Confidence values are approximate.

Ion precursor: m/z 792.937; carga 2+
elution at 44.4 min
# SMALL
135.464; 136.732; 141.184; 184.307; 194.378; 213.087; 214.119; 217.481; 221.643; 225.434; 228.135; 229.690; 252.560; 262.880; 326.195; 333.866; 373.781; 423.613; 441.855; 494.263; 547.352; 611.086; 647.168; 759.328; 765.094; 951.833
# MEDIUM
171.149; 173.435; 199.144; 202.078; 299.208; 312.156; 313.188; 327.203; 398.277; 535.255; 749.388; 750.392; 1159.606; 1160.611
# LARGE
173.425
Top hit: VVGGLPDVVTIMEQK
Probability correct: 90%
PTMs: none; Calculated mass: 1583.8593 Da; Explained intensity: 25%; Bonds covered: 5 of 14; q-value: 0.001; Measured neutral mass: 1583.859 Da; Stretches of unproven order: P6-V9, T10-I11, M12-K15
Peak annotations: 1160.611 y10 13C, 1159.606 y10, 171.149 a2, 535.255 y4, 313.188 b4, 749.388 y6, 199.144 b2

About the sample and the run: Proteins were proteolysed with trypsin. Instrument = Orbitrap Fusion; fragmentation = HCD.